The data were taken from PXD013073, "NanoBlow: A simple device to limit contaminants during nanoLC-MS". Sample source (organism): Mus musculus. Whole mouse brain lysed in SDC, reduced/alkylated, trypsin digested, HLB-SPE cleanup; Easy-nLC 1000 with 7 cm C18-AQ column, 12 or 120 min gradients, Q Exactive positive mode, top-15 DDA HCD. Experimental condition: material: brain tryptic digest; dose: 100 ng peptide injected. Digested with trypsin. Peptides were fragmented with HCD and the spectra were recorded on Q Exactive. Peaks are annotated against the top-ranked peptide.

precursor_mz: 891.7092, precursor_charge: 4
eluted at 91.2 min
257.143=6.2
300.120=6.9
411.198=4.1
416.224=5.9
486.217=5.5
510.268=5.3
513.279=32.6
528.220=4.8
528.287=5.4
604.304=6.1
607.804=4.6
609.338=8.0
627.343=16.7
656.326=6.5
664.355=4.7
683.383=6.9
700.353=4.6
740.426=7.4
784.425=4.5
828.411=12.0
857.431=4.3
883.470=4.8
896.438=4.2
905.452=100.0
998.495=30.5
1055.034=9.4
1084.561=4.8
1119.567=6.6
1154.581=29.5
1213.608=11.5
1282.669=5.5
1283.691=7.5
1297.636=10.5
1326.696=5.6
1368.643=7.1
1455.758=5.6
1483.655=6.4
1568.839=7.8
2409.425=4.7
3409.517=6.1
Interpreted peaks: y4 (416.224), y5 (513.279), y5++ (257.143), y7 (683.383), y12 (1154.581), y13 (1282.669), y18++ (905.452), y19++ (998.495), y20++ (1055.034), b6 (528.287), b7 (627.343), b8 (740.426), b11 (1084.561), b12 (1213.608), b13 (1326.696), y18-H2O++ (896.438), b5-H2O (411.198), b6-H2O (510.268), b7-H2O (609.338), int(PSD) (300.120), int(DQEL) (486.217), int(PSDLDK) (656.326)
Suggested sequence: TAGAQVVLTDQELQLWPSDLDKPSASEGLPPGSR via the M+1 peak
Posterior probability: 60%
Could also be: TAGAQVVLTDQELQ(deam)LWPSDLDKPSASEGLPPGSR, 30%
Deamidation and a 13C precursor both add about 1 Da.
From protein: 2',3'-cyclic-nucleotide 3'-phosphodiesterase (Cnp, P16330)
Location: 294-327
Taxon: Mus musculus
Observed mass: 3562.808 Da (M+1 peak)